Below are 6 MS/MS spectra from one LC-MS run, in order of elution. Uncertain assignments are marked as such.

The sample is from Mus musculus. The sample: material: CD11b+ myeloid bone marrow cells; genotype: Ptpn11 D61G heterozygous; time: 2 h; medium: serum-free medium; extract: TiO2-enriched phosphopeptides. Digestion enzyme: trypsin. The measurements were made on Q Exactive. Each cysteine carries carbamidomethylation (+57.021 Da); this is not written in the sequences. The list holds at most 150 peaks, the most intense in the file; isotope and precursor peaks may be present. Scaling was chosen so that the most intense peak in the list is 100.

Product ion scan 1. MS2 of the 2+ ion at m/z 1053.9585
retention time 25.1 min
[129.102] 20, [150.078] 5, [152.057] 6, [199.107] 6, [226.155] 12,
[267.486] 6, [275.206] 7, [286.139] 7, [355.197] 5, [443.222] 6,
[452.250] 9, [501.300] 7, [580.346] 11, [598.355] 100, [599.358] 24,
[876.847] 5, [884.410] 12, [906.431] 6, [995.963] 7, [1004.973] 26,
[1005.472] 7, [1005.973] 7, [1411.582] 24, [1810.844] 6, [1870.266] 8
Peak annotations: 275.21 [y2 +KK]; 501.30 [y4 +PE]; 598.36 [y5 +P]; 199.11 [b2 +TP]; 286.14 [b3 +S]; 884.41 [b8]; 129.10 [y1-H2O]; 580.35 [y5-H2O]; 1810.84 [y16-H3PO4]; 1411.58 [b13-H3PO4]; 1004.97 [precursor-H3PO4^2]; 226.16 [internal PK]; 355.20 [internal PKE]; 452.25 [internal PPEK]; 599.36 [y5+i]; 1005.47 [precursor-H3PO4^2+i]; 1005.97 [precursor-H3PO4^2+2i]
Leading candidate: TPSPKEEDEEAES(ph)PPEKK
Certainty: 90%
Alternatives: none
Molecular formula: C85H136N21O39P
Protein: Nuclear ubiquitous casein and cyclin-dependent kinase substrate 1 (Nucks1, Q80XU3)

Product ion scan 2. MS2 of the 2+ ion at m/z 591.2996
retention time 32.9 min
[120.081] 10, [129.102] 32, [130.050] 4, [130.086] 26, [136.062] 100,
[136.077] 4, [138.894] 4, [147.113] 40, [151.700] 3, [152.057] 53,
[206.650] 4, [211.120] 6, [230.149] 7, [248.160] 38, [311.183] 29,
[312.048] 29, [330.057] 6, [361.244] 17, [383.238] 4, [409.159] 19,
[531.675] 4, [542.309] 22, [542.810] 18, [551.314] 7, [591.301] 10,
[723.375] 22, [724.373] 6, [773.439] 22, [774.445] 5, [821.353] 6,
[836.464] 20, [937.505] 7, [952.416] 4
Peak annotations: 147.11 [y1 +K]; 248.16 [y2 +T]; 361.24 [y3 +L]; 773.44 [y7]; 409.16 [b3 +ART(ph)]; 821.35 [b7]; 129.10 [y1-H2O]; 130.09 [y1-NH3]; 230.15 [y2-H2O]; 211.12 [b2-NH3]; 311.18 [b3-H3PO4]; 723.38 [b7-H3PO4]; 836.46 [b8-H3PO4]; 937.51 [b9-H3PO4]; 542.31 [precursor-H3PO4^2]; 591.30 [precursor^2]; 542.81 [precursor-H3PO4^2+i]; 724.37 [b7-H3PO4+i]; 774.45 [y7+i]
Leading candidate: ART(ph)PVSELTK
Certainty: 90%
Alternatives: none
Molecular formula: C47H85N14O19P
Protein: NEDD4-binding protein 1 (N4bp1, Q6A037)

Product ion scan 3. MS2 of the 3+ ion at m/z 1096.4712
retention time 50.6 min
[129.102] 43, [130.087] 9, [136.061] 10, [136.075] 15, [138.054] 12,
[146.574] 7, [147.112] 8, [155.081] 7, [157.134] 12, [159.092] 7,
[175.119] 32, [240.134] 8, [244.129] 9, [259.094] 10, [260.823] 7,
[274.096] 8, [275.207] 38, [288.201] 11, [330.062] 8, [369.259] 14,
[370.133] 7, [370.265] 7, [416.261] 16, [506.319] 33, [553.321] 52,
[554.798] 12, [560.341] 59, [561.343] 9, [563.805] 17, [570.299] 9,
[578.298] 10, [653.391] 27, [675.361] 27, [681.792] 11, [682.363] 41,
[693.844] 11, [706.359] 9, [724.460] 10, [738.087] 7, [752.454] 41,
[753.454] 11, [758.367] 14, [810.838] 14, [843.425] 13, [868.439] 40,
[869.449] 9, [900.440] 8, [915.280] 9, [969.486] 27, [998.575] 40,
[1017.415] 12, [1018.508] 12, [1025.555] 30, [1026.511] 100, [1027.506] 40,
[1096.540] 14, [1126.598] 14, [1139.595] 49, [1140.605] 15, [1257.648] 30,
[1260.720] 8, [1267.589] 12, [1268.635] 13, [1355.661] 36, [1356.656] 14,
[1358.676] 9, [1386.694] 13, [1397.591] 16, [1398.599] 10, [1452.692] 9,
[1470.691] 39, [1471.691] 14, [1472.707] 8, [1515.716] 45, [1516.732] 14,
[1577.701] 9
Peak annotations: 175.12 [y1 +R]; 288.20 [y2 +L]; 416.26 [y3 +Q]; 553.32 [y4 +H]; 682.36 [y5 +E]; 868.44 [y6 +W]; 969.49 [y7 +T]; 1026.51 [y8 +G]; 1139.60 [y9 +L]; 570.30 [y9^2]; 1268.64 [y10 +E]; 1355.66 [y11 +S]; 1470.69 [y12 +D]; 578.30 [b5]; 706.36 [b6 +Q]; 843.43 [b7 +H]; 900.44 [b8 +G]; 1452.69 [y12-H2O]; 681.79 [b12-H3PO4^2]; 810.84 [b14-H3PO4^2]; 157.13 [a2]; 259.09 [internal EE]; 136.08 [Imm-Y]; 159.09 [Imm-W]; 869.45 [y6+i]; 1027.51 [y8+i]; 1140.61 [y9+i]; 1356.66 [y11+i]; 1471.69 [y12+i]; 1472.71 [y12+2i]
Leading candidate: ALQQHQHGYDS(ph)DEEVDSELGTWEHQLR
Certainty: 99%
Alternatives: none
Molecular formula: C136H200N41O53P
Protein: SURP and G-patch domain-containing protein 1 (Sugp1, Q8CH02)

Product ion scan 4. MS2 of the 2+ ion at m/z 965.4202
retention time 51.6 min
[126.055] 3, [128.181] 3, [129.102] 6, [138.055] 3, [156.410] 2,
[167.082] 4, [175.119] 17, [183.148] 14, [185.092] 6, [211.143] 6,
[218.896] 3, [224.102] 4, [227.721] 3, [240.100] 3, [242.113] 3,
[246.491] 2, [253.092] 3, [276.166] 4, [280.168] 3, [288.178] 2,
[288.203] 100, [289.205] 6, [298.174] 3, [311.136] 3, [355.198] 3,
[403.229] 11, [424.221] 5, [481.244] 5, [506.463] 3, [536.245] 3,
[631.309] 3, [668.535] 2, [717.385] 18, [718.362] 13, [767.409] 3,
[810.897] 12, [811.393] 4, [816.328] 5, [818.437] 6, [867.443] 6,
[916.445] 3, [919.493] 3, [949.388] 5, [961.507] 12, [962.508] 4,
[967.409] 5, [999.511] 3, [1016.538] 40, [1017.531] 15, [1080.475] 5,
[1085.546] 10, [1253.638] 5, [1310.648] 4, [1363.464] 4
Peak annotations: 175.12 [y1 +R]; 288.20 [y2 +I]; 403.23 [y3 +D]; 717.39 [y7]; 818.44 [y8 +T]; 919.49 [y9 +T]; 1016.54 [y10 +P]; 211.14 [b2 +LP]; 298.17 [b3 +S]; 355.20 [b4 +G]; 999.51 [y10-NH3]; 1085.55 [y11-H3PO4]; 1253.64 [y13-H3PO4]; 280.17 [b3-H2O]; 424.22 [b5-H3PO4]; 481.24 [b6-H3PO4]; 816.33 [b9-H3PO4]; 183.15 [a2]; 167.08 [internal PS-H2O]; 185.09 [internal PS]; 224.10 [internal PSG-H2O]; 242.11 [internal PSG]; 289.21 [y2+i]
Leading candidate: LPSGS(ph)GPAS(ph)PTTGSAVDIR
Certainty: 95%
Alternatives: none
Molecular formula: C74H126N22O34P2
Protein: AHNAK nucleoprotein (Ahnak, E9Q616)

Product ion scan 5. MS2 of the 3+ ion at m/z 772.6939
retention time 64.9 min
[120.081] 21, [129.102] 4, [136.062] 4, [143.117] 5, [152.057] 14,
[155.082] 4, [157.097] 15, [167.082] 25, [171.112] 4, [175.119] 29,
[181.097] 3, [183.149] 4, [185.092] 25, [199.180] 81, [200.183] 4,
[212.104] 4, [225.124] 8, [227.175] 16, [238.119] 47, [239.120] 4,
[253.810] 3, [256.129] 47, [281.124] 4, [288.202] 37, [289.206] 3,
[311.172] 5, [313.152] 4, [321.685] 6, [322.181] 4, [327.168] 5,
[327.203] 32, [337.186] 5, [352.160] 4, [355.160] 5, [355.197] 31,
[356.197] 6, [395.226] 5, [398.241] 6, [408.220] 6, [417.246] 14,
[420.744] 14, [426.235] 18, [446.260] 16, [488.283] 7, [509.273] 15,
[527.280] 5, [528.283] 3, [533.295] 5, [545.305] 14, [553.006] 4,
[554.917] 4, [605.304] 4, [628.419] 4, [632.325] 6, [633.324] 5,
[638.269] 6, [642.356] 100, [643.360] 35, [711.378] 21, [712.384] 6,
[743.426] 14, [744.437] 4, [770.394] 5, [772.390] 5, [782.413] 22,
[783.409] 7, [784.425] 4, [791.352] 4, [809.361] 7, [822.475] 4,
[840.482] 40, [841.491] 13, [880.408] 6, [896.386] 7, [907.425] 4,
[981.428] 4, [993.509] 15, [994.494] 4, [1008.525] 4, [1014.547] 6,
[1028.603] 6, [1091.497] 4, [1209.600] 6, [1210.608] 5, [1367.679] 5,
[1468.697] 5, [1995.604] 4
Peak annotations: 175.12 [y1 +R]; 288.20 [y2 +I]; 417.25 [y3 +E]; 488.28 [y4 +A]; 545.31 [y5 +G]; 642.36 [y6 +P]; 321.69 [y6^2]; 809.36 [y7 +S(ph)]; 880.41 [y8 +A]; 1091.50 [y10 +PN]; 227.18 [b2 +LI]; 711.38 [y7-H3PO4]; 791.35 [y7-H2O]; 782.41 [y8-H3PO4]; 993.51 [y10-H3PO4]; 199.18 [a2]; 143.12 [internal AV-CO]; 155.08 [internal PG]; 157.10 [internal PS-CO]; 167.08 [internal PS-H2O]; 171.11 [internal AV]; 185.09 [internal PS]; 212.10 [internal PN]; 238.12 [internal PSA-H2O]; 256.13 [internal PSA]; 355.16 [internal PGAE]; 355.20 [internal PSAV]; 426.24 [internal PSAVA]; 527.28 [internal PSAVAT]; 120.08 [Imm-F]; 200.18 [a2+i]; 239.12 [internal PSA-H2O+i]; 289.21 [y2+i]; 356.20 [internal PSAV+i]; 528.28 [internal PSAVAT+i]; 643.36 [y6+i]; 712.38 [y7-H3PO4+i]
Leading candidate: LIPSAVATGTFS(ph)PNAS(ph)PGAEIR
Certainty: 75%
Alternatives: LIPS(ph)AVATGTFSPNAS(ph)PGAEIR (prob. 5%); something else (prob. 20%)
Positional isomers that this scan does not fully resolve.
Protein: Serine/threonine-protein kinase N1 (Pkn1, P70268)

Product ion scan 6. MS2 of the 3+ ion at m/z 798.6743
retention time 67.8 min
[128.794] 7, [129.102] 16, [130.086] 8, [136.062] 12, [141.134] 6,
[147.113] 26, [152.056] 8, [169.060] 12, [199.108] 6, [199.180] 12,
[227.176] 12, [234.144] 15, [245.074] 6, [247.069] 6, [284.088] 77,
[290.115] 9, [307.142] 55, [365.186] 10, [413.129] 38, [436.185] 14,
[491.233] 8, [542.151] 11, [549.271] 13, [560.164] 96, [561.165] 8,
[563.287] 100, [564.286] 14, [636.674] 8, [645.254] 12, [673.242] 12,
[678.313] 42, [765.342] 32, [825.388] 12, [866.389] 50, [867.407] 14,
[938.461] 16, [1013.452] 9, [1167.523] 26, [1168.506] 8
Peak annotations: 147.11 [y1 +K]; 307.14 [y2 +C]; 436.19 [y3 +E]; 549.27 [y4 +L]; 678.31 [y5 +E]; 765.34 [y6 +S]; 866.39 [y7 +T]; 1167.52 [y10 +SDV]; 227.18 [b2 +II]; 129.10 [y1-H2O]; 130.09 [y1-NH3]; 290.12 [y2-NH3]; 199.18 [a2]
Leading candidate: IIS(ph)ENSMDSAVSDVTSELECK
Certainty: 30%
Alternatives: IISENS(ph)MDSAVSDVTSELECK (prob. 30%); IISENSMDS(ph)AVSDVTSELECK (prob. 25%); something else (prob. 15%)
Positional isomers that this scan does not fully resolve.
Protein: Histone-lysine N-methyltransferase SETD2 (Setd2, E9Q5F9)